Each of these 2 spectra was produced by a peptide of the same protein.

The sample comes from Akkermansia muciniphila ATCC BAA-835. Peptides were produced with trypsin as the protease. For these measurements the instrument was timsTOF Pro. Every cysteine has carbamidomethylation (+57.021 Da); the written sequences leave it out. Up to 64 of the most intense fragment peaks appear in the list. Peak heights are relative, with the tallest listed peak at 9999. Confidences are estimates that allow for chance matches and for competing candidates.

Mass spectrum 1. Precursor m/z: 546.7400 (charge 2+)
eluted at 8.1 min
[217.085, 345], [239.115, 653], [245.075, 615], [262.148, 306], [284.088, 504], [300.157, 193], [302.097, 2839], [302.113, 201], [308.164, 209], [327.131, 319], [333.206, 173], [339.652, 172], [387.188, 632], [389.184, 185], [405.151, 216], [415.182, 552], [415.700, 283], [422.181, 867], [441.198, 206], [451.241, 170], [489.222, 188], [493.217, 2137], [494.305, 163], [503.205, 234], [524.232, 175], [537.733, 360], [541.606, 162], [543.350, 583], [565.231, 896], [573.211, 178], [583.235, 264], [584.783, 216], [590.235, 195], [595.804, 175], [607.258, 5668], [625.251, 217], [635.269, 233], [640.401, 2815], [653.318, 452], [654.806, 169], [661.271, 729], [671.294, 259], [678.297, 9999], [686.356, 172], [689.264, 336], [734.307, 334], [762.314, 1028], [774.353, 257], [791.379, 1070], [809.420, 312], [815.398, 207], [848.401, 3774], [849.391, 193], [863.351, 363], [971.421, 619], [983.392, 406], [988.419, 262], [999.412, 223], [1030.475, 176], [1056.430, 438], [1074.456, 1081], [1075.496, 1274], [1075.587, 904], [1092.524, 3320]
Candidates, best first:
1. DEGLANACSR, probability 99%
Fragment matches:
  262.148 y2
  422.181 y3
  493.217 y4
  607.258 y5
  678.297 y6
  339.652 y6++
  791.379 y7
  848.401 y8
  489.222 y9++
  245.075 b2
  302.097 b3
  415.182 b4
  671.294 b7
  405.151 y3-NH3
  590.235 y5-NH3
  661.271 y6-NH3
  774.353 y7-NH3
  387.188 y7-H2O++
  415.700 y8-H2O++
  284.088 b3-H2O
  583.235 b6-NH3
  217.085 a2
  537.733 p-H2O++
Likely interfering peptide: THPNDPNSHPPLVSK/3 at m/z 547.28, with b2 239.115, y5 543.350, b5 565.231, y6 640.401, y10 1075.587

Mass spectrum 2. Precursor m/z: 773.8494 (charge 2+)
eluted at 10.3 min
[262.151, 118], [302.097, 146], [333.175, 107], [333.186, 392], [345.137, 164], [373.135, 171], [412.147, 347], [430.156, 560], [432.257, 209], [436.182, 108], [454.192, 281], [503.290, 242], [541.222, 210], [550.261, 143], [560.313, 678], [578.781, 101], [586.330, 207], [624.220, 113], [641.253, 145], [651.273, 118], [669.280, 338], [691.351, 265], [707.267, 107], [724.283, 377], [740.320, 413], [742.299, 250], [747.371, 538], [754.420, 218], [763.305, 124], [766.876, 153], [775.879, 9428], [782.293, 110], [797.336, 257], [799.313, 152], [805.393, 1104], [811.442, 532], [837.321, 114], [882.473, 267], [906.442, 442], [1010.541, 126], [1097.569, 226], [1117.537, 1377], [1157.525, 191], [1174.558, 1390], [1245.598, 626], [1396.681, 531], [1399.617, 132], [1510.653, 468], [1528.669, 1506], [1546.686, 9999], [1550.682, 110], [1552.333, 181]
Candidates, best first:
1. EGDAGPNTGGMGAVASR, probability 99%
Fragment matches:
  262.151 y2
  333.186 y3
  432.257 y4
  503.290 y5
  560.313 y6
  691.351 y7
  805.393 y9
  906.442 y10
  1117.537 y12
  1174.558 y13
  1245.598 y14
  302.097 b3
  373.135 b4
  430.156 b5
  641.253 b7
  742.299 b8
  799.313 b9
  550.261 y12-H2O++
  1157.525 y13-NH3
  578.781 y13-H2O++
  1399.617 y16-H2O
  412.147 b5-H2O
  624.220 b7-NH3
  724.283 b8-H2O
  782.293 b9-NH3
  345.137 a4
  1546.686 p

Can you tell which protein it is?
Phosphoribosylamine--glycine ligase (purD, B2UN65).

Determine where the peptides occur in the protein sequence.
DEGLANACSR (75-84), EGDAGPNTGGMGAVASR (215-231).

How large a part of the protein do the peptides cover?
27 out of 418 residues (6%).